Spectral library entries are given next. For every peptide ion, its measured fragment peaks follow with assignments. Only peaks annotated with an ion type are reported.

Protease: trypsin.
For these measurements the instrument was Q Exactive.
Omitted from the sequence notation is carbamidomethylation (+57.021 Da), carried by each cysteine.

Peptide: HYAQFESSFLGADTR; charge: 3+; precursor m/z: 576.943
101.070, Intensität 6 "imm. Q"
102.056, Intensität 16 "imm. E"
110.072, Intensität 21 "imm. H"
112.087, Intensität 4 "imm. R-NH3"
120.081, Intensität 100 "imm. F"
129.066, Intensität 5 "int. GA"
136.076, Intensität 35 "imm. Y"
158.093, Intensität 10 "y1-NH3+"
175.120, Intensität 36 "y1+"
200.103, Intensität 4 "int. AQ"
207.113, Intensität 5 "int. YA-CO"
235.107, Intensität 3 "int. YA"
259.141, Intensität 5 "y2-NH3+"
273.139, Intensität 9 "a2+"
276.167, Intensität 73 "y2+"
277.119, Intensität 4 "int. FE"
301.130, Intensität 19 "b2+"
354.157, Intensität 10 "b3-H2O+"
372.169, Intensität 5 "b3+"
374.167, Intensität 3 "y3-NH3+"
500.227, Intensität 27 "b4+"
519.254, Intensität 49 "y5+"
632.338, Intensität 21 "y6+"
647.291, Intensität 18 "b5+"
776.333, Intensität 7 "b6+"
779.403, Intensität 6 "y7+"
845.357, Intensität 4 "b7-H2O+"
848.427, Intensität 5 "y8-H2O+"
932.386, Intensität 8 "b8-H2O+"
953.464, Intensität 7 "y9+"
Confidence: 90%

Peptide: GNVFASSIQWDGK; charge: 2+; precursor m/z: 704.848
101.071, Intensität 5 "imm. Q"
120.081, Intensität 39 "imm. F"
129.103, Intensität 11 "y1-H2O+"
130.087, Intensität 4 "y1-NH3+"
144.077, Intensität 3 "a2+"
147.113, Intensität 7 "y1+"
155.045, Intensität 20 "b2-NH3+"
172.072, Intensität 100 "b2+"
173.129, Intensität 4 "int. SI-CO"
186.124, Intensität 7 "y2-H2O+"
187.108, Intensität 3 "y2-NH3+"
191.118, Intensität 6 "int. FA-CO"
201.125, Intensität 4 "int. SI"
204.135, Intensität 23 "y2+"
219.113, Intensität 8 "int. FA"
219.150, Intensität 9 "int. VF-CO"
242.151, Intensität 8 "int. IQ"
247.144, Intensität 5 "int. VF"
254.114, Intensität 3 "b3-NH3+"
271.141, Intensität 23 "b3+"
319.163, Intensität 16 "y3+"
329.183, Intensität 3 "int. SIQ"
430.172, Intensität 4 "int. QWD"
487.247, Intensität 3 "y9-H2O++"
505.242, Intensität 32 "y4+"
615.291, Intensität 6 "y5-H2O+"
616.275, Intensität 17 "y5-NH3+"
633.300, Intensität 14 "y5+"
746.385, Intensität 7 "y6+"
833.417, Intensität 9 "y7+"
920.448, Intensität 23 "y8+"
991.486, Intensität 14 "y9+"
1138.560, Intensität 13 "y10+"
Confidence: 99%

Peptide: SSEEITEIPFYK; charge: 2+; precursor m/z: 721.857
102.055, Intensität 24 "imm. E"
120.081, Intensität 100 "imm. F"
129.102, Intensität 16 "y1-H2O+"
130.086, Intensität 2 "y1-NH3+"
136.076, Intensität 8 "imm. Y"
147.076, Intensität 7 "a2+"
147.113, Intensität 8 "y1+"
157.061, Intensität 6 "b2-H2O+"
175.071, Intensität 5 "b2+"
286.104, Intensität 13 "b3-H2O+"
310.176, Intensität 7 "y2+"
328.113, Intensität 3 "int. SEE-H2O"
346.125, Intensität 10 "int. SEE"
433.156, Intensität 5 "b4+"
554.298, Intensität 28 "y4+"
Confidence: 99%

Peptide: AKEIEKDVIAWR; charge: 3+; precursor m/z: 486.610
101.108, Intensität 5 "imm. K"
102.056, Intensität 24 "imm. E"
112.088, Intensität 5 "imm. R-NH3"
158.093, Intensität 13 "y1-NH3+"
175.119, Intensität 52 "y1+"
183.113, Intensität 15 "b2-NH3+"
200.139, Intensität 42 "b2+"
344.173, Intensität 8 "y2-NH3+"
361.197, Intensität 18 "y2+"
415.211, Intensität 10 "y3-NH3+"
432.236, Intensität 100 "y3+"
545.321, Intensität 81 "y4+"
553.294, Intensität 4 "b5-H2O+"
644.387, Intensität 47 "y5+"
759.418, Intensität 73 "y6+"
887.513, Intensität 14 "y7+"
1016.550, Intensität 9 "y8+"
Confidence: 98%

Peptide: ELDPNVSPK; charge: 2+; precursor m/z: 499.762
102.056, Intensität 17 "a1+"
129.103, Intensität 100 "y1-H2O+"
130.087, Intensität 35 "y1-NH3+"
147.113, Intensität 38 "y1+"
215.140, Intensität 54 "a2+"
225.124, Intensität 12 "b2-H2O+"
226.155, Intensität 9 "y2-H2O+"
244.166, Intensität 45 "y2+"
311.172, Intensität 12 "int. PNV"
321.184, Intensität 4 "y6++"
327.131, Intensität 5 "int. DPN"
331.198, Intensität 44 "y3+"
398.207, Intensität 18 "int. PNVS"
426.196, Intensität 4 "int. DPNV"
544.311, Intensität 16 "y5+"
641.366, Intensität 39 "y6+"
756.383, Intensität 5 "y7+"
Confidence: 99%